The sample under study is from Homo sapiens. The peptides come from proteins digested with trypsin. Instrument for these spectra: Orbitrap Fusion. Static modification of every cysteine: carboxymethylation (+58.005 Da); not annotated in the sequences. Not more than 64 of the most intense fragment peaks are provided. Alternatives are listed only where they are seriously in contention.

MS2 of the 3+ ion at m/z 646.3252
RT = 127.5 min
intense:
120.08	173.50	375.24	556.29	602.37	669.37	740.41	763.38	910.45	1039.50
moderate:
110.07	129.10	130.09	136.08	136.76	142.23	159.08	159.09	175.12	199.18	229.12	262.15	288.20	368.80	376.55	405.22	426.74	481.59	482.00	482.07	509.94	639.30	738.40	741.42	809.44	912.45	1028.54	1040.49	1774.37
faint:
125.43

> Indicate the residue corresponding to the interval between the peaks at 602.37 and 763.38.
Delta = 161.01; match: cysteine (C) with carboxymethylation (residue mass 161.01).

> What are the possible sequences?
AHSLFLASAEFCNILSR, 0.99

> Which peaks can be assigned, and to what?
m/z 763.38: y6
m/z 910.45: y7
m/z 120.08: immonium F
m/z 375.24: y3
m/z 602.37: y5
m/z 556.29: b5
m/z 669.37: b6
m/z 740.41: b7
m/z 262.15: y2
m/z 405.22: b8-18^2+
m/z 809.44: b8-18
m/z 175.12: y1
m/z 159.08: int AS
m/z 110.07: immonium H

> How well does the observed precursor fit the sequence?
+1.3 ppm, based on a calculated m/z of 646.3244.

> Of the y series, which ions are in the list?
y1, y2, y3, y5, y6 and y7.

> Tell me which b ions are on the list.
b5, b6 and b7.

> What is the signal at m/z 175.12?
At m/z 175.12: y1, corresponding to the last residue (R), charge 1+.